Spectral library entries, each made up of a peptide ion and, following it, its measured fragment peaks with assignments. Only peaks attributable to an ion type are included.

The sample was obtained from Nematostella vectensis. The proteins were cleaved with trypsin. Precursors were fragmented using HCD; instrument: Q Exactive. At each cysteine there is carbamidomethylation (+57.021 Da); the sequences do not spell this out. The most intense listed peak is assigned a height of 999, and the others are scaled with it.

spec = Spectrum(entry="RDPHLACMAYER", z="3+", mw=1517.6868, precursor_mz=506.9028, peak_mz=np.array([110.072, 272.135, 900.369, 253.627, 235.119, 829.333, 310.169, 175.119, 1013.455, 538.264, 345.688, 624.288, 669.298, 425.703, 213.087, 575.760, 136.076, 207.123, 369.190, 133.043, 467.223, 348.201]), int=np.array([999, 888, 519, 467, 386, 363, 320, 315, 248, 235, 193, 189, 139, 113, 111, 102, 97, 70, 60, 42, 38, 37]), label=["immonium H", "b2", "y7", "b4^2+", "int. PH", "y6", "b5^2+", "y1", "y8", "y4", "b6^2+", "y10^2+", "y5", "b7^2+", "int. DP", "y9^2+", "immonium Y", "int. PH-CO", "b3", "immonium C(cam)", "y3", "int. PHL"])
Estimated probability: 0.99